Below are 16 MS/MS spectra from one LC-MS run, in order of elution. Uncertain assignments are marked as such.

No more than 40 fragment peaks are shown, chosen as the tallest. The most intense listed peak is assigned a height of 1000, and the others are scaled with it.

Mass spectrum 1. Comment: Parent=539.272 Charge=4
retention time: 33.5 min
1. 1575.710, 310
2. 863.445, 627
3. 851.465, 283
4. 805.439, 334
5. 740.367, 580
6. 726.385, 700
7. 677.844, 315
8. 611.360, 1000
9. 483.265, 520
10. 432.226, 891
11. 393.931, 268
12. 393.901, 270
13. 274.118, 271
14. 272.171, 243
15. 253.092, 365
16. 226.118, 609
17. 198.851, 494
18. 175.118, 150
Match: LKDWQEGGYTIHDKPNPR
Est. probability: 0.90
Other contenders: none in contention
Calculated monoisotopic mass: 2153.0654 Da | From protein: long-chain-fatty-acid--CoA ligase (ACSL4, F1MBW3) | Organism: Bos taurus
Explained peaks: y1 175.118, internal-HD 253.092, y2 272.171, y7^2 432.226, y4 483.265, y5 611.360, y12^2 677.844, y6 726.385, y7 863.445

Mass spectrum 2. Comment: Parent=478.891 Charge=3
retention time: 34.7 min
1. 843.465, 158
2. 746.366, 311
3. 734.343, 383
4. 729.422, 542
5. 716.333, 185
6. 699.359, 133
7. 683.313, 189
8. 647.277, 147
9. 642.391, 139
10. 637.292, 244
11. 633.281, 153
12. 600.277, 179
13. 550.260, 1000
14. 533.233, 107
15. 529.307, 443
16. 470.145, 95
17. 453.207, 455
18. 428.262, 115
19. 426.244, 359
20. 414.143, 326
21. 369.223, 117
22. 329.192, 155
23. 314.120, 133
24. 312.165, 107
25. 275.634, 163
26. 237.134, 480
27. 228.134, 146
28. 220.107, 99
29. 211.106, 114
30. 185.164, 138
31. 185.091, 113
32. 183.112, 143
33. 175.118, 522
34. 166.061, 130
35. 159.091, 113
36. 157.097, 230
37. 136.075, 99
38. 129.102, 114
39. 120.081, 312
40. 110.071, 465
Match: VHTDFTPSPYDR
Est. probability: 0.99
Other contenders: none in contention
Calculated monoisotopic mass: 1433.6575 Da | From protein: SAM and SH3 domain-containing protein 3 (SASH3, A0JN71) | Organism: Bos taurus
Explained peaks: immonium H 110.071, immonium F 120.081, immonium Y 136.075, internal-PS-CO 157.097, y1 175.118, internal-PS 185.091, b2 237.134, y4^2 275.634, b4 453.207, y4-NH3 533.233, y4 550.260, b5 600.277, y5 637.292, b6-H2O 683.313, y6-H2O 716.333, y6 734.343

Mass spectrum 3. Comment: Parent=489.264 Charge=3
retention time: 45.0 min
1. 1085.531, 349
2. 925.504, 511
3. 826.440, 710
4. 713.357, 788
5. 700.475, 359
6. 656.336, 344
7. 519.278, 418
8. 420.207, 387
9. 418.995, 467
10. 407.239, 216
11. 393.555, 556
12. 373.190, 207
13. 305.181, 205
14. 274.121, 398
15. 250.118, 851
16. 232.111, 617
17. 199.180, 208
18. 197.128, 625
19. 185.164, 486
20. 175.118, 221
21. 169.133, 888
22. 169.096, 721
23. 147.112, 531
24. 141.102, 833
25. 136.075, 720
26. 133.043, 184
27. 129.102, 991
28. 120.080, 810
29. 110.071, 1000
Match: APVIC[Carbamidomethyl]VLGHVDTGK
Est. probability: 0.99
Other contenders: none in contention
Calculated monoisotopic mass: 1464.7759 Da | From protein: Eukaryotic translation initiation factor 5B (EIF5B, F1N6Y7) | Organism: Bos taurus
Explained peaks: immonium H 110.071, y1-H2O 129.102, immonium C(cam) 133.043, a2 141.102, y1 147.112, b2 169.096, internal-PV-CO 169.133, internal-PV 197.128, internal-IC[Carbamidomethyl] 274.121, y3 305.181, internal-VIC[Carbamidomethyl] 373.190, internal-VLGH 407.239, y4 420.207, y5 519.278, y6 656.336, y7 713.357, y8 826.440, y9 925.504, y10 1085.531

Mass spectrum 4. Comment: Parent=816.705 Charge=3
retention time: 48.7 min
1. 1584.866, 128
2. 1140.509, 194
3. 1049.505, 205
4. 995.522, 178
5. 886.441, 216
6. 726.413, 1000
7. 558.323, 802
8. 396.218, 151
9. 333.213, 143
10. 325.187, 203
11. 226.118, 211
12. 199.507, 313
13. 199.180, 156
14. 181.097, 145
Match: LLEGDEGPNTGGMGAYC[Carbamidomethyl]PAPQVSK
Est. probability: 0.90
Other contenders: none in contention
Calculated monoisotopic mass: 2447.1097 Da | From protein: Trifunctional purine biosynthetic protein adenosine-3 (GART, Q59A32) | Organism: Bos taurus
Explained peaks: a2 199.180, internal-PQ 226.118, internal-PQV 325.187, y3 333.213, y5 558.323, y7 726.413, y8 886.441, y9 1049.505, b12 1140.509

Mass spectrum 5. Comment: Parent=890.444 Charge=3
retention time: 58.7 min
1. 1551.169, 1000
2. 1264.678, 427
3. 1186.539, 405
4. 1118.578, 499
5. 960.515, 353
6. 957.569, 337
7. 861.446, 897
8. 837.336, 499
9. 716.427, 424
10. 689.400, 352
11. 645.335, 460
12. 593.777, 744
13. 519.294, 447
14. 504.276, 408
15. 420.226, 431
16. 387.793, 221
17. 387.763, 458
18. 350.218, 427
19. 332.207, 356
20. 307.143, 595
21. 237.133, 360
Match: HVIPM[Oxidation]NPNTDDLFKAVGDGIVLC[Carbamidomethyl]K
Est. probability: 0.90
Other contenders: none in contention
Calculated monoisotopic mass: 2668.3353 Da | From protein: Plastin-3 (PLS3, A7E3Q8) | Organism: Bos taurus
Explained peaks: b2 237.133, y2 307.143, b3-H2O 332.207, b3 350.218, y3 420.226, y4 519.294, y6 689.400, y8 861.446, y9 960.515, b11-CH4SO 1186.539

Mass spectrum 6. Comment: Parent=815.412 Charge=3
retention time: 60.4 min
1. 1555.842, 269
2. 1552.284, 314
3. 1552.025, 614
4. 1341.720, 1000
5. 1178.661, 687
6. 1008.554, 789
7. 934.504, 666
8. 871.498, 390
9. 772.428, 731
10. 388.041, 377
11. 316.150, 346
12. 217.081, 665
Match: TDVC[Carbamidomethyl]TPGGTTIYGLHVLEQGGLR
Est. probability: 0.90
Other contenders: none in contention
Calculated monoisotopic mass: 2443.2166 Da | From protein: Pyrroline-5-carboxylate reductase 3 (PYCR3, Q58D08) | Organism: Bos taurus
Explained peaks: b2 217.081, b3 316.150, y7 772.428, y8 871.498, y18^2 934.504, y9 1008.554, y11 1178.661, y12 1341.720, y14 1555.842

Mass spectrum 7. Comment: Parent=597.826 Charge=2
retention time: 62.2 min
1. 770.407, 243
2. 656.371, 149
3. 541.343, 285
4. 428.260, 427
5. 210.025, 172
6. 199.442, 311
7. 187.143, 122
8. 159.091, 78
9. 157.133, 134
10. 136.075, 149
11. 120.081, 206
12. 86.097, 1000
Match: [Gln->pyro-Glu]-QVTINDLPVGR
Est. probability: 0.90
Other contenders: none in contention
Calculated monoisotopic mass: 1193.6404 Da | From protein: Peroxiredoxin-2 (PRDX2, Q9BGI3) | Organism: Bos taurus
Explained peaks: immonium L/I 86.097, y4 428.260, y5 541.343, y6 656.371, y7 770.407

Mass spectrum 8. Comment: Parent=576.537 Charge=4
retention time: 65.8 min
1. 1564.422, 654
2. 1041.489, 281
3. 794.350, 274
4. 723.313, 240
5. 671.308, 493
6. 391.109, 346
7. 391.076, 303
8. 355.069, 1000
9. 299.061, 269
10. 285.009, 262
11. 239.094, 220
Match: AREDAQVAAEILEIADTTSGDK
Est. probability: 0.60
Other contenders: none in contention
Explained peaks: b6 671.308, y7 723.313, y8 794.350, b10 1041.489

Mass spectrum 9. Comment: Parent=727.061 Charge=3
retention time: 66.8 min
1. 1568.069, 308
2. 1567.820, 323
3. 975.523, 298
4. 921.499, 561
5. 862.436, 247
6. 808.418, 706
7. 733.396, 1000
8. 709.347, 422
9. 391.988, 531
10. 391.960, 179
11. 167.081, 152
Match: TLHVEEVIPSVIEPSFGLGR
Est. probability: 0.90
Other contenders: none in contention
Calculated monoisotopic mass: 2178.1685 Da
Explained peaks: b6 709.347, y7 733.396, b7 808.418, y8 862.436, b8 921.499, y9 975.523

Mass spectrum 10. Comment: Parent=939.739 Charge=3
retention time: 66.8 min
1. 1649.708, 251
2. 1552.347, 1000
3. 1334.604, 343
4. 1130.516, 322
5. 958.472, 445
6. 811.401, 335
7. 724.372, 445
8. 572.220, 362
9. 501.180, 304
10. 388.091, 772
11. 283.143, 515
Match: FYEEEENGGIWEGFGDFSPTDVHR
Est. probability: 0.90
Other contenders: none in contention
Calculated monoisotopic mass: 2816.1991 Da | From protein: Nuclear factor NF-kappa-B p105 subunit (NFKB1, A0AAA9T8S7) | Organism: Bos taurus
Explained peaks: a2 283.143, y6 724.372, y7 811.401, y8 958.472, y10 1130.516, y12 1334.604, y14 1649.708

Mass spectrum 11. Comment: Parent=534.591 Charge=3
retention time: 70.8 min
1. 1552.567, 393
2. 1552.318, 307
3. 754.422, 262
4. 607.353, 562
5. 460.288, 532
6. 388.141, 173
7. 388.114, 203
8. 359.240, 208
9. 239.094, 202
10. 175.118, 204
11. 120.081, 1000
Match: SSMNVEEAFFTLAR
Est. probability: 0.90
Other contenders: none in contention
Calculated monoisotopic mass: 1600.7555 Da | From protein: Ras-related protein Rab-8B (RAB8B, Q2HJI8) | Organism: Bos taurus
Explained peaks: immonium F 120.081, y1 175.118, y3 359.240, y4 460.288, y5 607.353, y6 754.422

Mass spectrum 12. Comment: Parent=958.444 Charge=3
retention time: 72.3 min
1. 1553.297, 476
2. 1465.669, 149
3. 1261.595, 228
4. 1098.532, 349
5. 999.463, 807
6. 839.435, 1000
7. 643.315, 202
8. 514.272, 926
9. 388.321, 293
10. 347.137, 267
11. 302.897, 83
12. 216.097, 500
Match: SQMIYDIIDNSQGFYVC[Carbamidomethyl]PVEPQNR
Est. probability: 0.90
Other contenders: none in contention
Calculated monoisotopic mass: 2872.3160 Da | From protein: Phosphoserine aminotransferase (PSAT1, A0A3S5ZPF7) | Organism: Bos taurus
Explained peaks: b2 216.097, b3 347.137, y4 514.272, y5 643.315, y7 839.435, y8 999.463, y9 1098.532, y10 1261.595, b13 1465.669

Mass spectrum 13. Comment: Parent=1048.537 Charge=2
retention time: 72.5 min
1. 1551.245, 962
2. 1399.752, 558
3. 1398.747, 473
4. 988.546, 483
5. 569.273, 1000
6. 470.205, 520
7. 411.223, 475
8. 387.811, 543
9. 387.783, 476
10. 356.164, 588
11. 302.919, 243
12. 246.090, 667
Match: [Gln->pyro-Glu]-QLMNVEPIHADVLLETYK
Est. probability: 0.90
Other contenders: none in contention
Calculated monoisotopic mass: 2095.0660 Da | From protein: Receptor-type tyrosine-protein phosphatase C (PTPRC, A0AAA9S9Q3) | Organism: Bos taurus
Explained peaks: internal-MN 246.090, b3 356.164, y3 411.223, b4 470.205, b5 569.273, y12 1398.747, y12 M+1 1399.752

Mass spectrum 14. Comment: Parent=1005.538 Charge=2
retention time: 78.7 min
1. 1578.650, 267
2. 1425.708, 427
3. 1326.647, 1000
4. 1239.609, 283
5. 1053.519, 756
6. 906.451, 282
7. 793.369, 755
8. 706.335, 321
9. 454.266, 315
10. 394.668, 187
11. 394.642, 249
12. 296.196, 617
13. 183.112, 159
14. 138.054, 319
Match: VTLLSAVSSVFLSNTNTEK
Est. probability: 0.90
Other contenders: none in contention
Calculated monoisotopic mass: 2009.0681 Da
Explained peaks: b2-H2O 183.112, b3-H2O 296.196, y6 706.335, y7 793.369, y8 906.451, y9 1053.519, y11 1239.609, y12 1326.647, y13 1425.708

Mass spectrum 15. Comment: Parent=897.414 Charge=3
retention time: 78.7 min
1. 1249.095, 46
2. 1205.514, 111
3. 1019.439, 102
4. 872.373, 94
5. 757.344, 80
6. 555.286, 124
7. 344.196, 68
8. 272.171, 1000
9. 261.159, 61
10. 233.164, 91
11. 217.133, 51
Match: FITVGYVDDTQFVWFDSDAPDPR
Est. probability: 0.90
Other contenders: none in contention
Calculated monoisotopic mass: 2689.2336 Da
Explained peaks: a2 233.164, b2 261.159, y2 272.171, b3-H2O 344.196, y5 555.286, y7 757.344, y8 872.373, y9 1019.439, y10 1205.514

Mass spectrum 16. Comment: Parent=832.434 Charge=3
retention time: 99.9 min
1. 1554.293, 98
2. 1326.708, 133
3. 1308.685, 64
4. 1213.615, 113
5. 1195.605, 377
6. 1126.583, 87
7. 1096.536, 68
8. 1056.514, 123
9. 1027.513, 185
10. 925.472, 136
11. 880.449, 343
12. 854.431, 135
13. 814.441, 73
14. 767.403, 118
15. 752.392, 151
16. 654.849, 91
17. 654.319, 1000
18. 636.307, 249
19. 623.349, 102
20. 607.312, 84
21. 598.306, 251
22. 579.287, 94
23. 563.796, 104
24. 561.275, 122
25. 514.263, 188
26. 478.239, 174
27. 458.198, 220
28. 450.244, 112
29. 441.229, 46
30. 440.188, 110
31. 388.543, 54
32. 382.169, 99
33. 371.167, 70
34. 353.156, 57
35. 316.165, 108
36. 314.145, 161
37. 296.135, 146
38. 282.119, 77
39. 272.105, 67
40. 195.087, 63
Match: [Gln->pyro-Glu]-QAAQKLEQFVSLLMASIPVSGHTG
Est. probability: 0.99
Other contenders: none in contention
Calculated monoisotopic mass: 2494.2890 Da
Explained peaks: internal-GH 195.087, internal-SGH 282.119, y3-H2O 296.135, y3 314.145, internal-LMA 316.165, y4-H2O 353.156, y4 371.167, b4 382.169, y5-H2O 440.188, y5 458.198, internal-PVSGH 478.239, b9^2 514.263, b10^2 563.796, internal-PVSGHT 579.287, b11-H2O^2 598.306, b11^2 607.312, b6 623.349, y7-H2O 636.307, y7 654.319, b12-H2O^2 654.849, b7 752.392, y8 767.403, y9 854.431, b8 880.449, y10 925.472, b9 1027.513, y11 1056.514, b10 1126.583, b11-H2O 1195.605, b11 1213.615, b12-H2O 1308.685, b12 1326.708

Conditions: Source organism: Bos taurus. Conditions of this sample: strain: TBL20 (BL20 infected with Theileria annulata Hissar); material: extracellular vesicles from culture supernatant; treatment: Theileria annulata infection; time: 12 hours conditioning; medium: RPMI with 20% EV-depleted fetal calf serum; extract: ultracentrifugation EV pellet, tryptic digest. Proteins were subjected to digestion with trypsin. The mass spectrometer was Q Exactive.